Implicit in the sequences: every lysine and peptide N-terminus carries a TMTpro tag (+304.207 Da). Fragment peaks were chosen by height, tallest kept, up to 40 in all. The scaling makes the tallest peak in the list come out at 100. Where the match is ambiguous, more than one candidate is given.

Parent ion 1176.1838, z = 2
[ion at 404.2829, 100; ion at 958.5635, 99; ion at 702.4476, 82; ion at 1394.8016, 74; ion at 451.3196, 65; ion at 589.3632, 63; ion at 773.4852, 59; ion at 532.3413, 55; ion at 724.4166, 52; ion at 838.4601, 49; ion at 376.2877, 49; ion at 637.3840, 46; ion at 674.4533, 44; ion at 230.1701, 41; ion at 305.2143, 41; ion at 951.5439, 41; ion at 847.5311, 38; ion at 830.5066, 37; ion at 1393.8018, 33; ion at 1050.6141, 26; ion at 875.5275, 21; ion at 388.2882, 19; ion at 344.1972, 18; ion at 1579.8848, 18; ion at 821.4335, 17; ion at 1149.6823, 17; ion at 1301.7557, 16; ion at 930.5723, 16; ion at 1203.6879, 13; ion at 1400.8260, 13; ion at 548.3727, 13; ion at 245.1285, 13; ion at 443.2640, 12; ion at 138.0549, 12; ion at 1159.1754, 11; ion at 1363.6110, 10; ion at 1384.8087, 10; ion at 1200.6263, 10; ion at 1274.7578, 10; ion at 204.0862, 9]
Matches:
1. VQGIAGQPFVVLNSGEK (prob. 99%)
Formula: C94[13C]14H177N23[15N]4O30; Precursor mass error: +1.1 ppm; Share of listed intensity explained: 78%; Cleavages seen: 14 of 16; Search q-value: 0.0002; Protein: Cingulin (Cgn, P59242); Protein's organism: Mus musculus
Peak assignments:
245.1285,internal-PF
305.2143,tag ion
344.1972,internal-PFV
376.2877,a1
404.2829,b1
443.2640,internal-PFVV
451.3196,y1
532.3413,b2
589.3632,b3
637.3840,y3
674.4533,a4
702.4476,b4
724.4166,y4
773.4852,b5
821.4335,y5-NH3
830.5066,b6
838.4601,y5
930.5723,a7
951.5439,y6
958.5635,b7
1050.6141,y7
1149.6823,y8
1301.7557,b10
1393.8018,y10
1400.8260,b11

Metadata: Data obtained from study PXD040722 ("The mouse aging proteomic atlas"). Sample species: Mus musculus. Recorded for this sample: strain: C57BL/6J; genotype: wild type; mixed in run: ages 6, 15, 24 and 30 months. Digestion enzyme: trypsin. The mass spectrometer used for acquisition was Orbitrap Fusion Lumos.